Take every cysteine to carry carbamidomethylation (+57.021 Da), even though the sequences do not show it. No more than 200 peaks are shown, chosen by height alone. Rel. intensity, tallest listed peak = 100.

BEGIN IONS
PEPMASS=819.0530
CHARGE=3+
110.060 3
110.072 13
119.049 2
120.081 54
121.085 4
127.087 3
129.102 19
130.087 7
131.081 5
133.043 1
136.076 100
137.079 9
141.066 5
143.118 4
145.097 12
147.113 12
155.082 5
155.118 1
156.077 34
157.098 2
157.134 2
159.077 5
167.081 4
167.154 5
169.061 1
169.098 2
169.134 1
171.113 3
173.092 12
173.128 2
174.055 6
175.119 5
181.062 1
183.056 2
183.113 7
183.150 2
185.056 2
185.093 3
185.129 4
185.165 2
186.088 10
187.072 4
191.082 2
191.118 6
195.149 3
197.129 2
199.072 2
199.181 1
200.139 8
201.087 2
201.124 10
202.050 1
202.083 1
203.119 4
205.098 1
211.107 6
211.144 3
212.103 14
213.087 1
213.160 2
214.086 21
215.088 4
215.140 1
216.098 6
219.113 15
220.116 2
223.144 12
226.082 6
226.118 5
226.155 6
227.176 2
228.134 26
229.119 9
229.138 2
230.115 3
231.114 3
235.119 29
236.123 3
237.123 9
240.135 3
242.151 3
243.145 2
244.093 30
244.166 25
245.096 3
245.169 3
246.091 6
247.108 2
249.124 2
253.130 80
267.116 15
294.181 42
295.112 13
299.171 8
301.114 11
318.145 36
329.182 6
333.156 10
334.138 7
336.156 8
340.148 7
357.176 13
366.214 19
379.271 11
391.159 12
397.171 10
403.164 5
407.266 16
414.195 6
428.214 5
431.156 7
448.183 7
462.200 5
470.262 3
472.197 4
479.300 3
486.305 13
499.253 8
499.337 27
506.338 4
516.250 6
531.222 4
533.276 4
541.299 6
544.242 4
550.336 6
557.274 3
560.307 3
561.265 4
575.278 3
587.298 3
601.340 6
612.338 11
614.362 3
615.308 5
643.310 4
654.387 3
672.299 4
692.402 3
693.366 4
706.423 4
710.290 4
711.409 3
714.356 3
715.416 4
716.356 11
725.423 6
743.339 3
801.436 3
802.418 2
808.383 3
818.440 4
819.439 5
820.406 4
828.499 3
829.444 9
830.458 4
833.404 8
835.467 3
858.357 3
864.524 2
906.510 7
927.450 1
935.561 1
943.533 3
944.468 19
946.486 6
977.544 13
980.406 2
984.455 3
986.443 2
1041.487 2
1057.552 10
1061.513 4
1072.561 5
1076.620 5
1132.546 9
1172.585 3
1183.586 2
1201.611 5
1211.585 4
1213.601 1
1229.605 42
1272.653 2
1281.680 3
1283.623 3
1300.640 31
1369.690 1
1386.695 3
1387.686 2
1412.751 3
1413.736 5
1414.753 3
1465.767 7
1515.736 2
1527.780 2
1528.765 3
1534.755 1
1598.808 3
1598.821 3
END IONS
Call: ATYMNEFANLAGDIDLDDNKPK (confident)
PTMs: none; Theoretical neutral mass: 2454.1373 Da; Intensity explained: 37%; Backbone bonds with an ion: 16 of 21; Peptide ends: one end was not made by the enzyme
Peak labels:
ion	m/z
imm Y	136.076
imm F	120.081
y11	1229.605
b3-H2O	318.145
y12	1300.640
AGD internal	244.093
y2	244.166
y8	944.468
y1-H2O	129.102
y4	486.305
LAGD internal	357.176
a2	145.097
y1	147.113
b2	173.092
NEF internal	391.159
y6	716.356
y9	1057.552
FAN internal	333.156
y7	829.444
imm Y M+1	137.079
b3	336.156
ANL internal	299.171
y1-NH3	130.087
y2-H2O	226.155
y13	1413.736
NEFA internal	462.200
b2-H2O	155.082
y11^2	615.308
y11-H2O	1211.585
imm F M+1	121.085
b6	710.290
y12-NH3	1283.623
y15	1598.808
AGD internal M+1	245.096
y10	1172.585
LAG internal	242.151
y2 M+1	245.169
y14	1527.780
y8-NH3	927.450

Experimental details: Organisms in this study: Spodoptera frugiperda and Trichoplusia ni. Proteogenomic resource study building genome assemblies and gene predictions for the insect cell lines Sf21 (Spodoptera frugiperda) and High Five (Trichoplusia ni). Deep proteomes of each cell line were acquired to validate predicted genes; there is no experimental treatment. Experimental condition: strain: Sf21; material: cells; extract: tryptic peptides, high pH reversed-phase prefractionated; method: MaxQuant Andromeda peak list, HCD FTMS. Protein cleavage by trypsin. Fragment m/z values are singly charged equivalents where a charge could be assigned, and as recorded otherwise.